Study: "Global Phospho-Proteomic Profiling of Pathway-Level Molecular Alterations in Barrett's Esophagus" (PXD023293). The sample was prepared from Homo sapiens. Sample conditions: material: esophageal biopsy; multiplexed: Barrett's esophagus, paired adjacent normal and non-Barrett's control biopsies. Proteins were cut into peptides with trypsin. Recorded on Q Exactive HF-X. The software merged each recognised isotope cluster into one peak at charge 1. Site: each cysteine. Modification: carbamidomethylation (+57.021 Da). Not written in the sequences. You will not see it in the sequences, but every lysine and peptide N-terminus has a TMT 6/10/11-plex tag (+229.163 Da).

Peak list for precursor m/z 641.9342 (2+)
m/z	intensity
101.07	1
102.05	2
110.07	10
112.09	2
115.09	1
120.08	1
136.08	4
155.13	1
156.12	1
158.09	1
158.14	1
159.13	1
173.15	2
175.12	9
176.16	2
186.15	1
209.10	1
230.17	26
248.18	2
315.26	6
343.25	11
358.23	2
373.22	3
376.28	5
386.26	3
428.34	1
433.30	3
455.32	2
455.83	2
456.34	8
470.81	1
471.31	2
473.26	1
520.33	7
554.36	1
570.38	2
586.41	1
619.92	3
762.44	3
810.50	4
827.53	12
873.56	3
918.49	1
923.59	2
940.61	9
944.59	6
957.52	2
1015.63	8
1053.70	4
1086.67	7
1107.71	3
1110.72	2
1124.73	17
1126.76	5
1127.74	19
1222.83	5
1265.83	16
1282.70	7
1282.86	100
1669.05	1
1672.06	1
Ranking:
1. ILPKPTR (confidence 85%)
2. other (confidence 15%)
Modified residues: only the fixed ones | Calculated monoisotopic mass: 1281.8538 Da | Explained intensity: 53% | Backbone bonds with an ion: 4 of 6 | Protein match: Small ribosomal subunit protein eS7 (RPS7, P62081) | Protein positions: 100-106 | Order taken from the database: P3-K4, P5-T6
Marked peaks: 112.09 = immonium R-17 | 158.09 = y1-17 | 175.12 = y1 | 230.17 = cleaved tag | 315.26 = a1 | 343.25 = b1 | 373.22 = y3 | 428.34 = a2 | 455.83 = b4^2 | 456.34 = b2 | 470.81 = y6^2 | 810.50 = y5-17 | 827.53 = y5 | 923.59 = y6-17 | 940.61 = y6 | 1282.86 = prec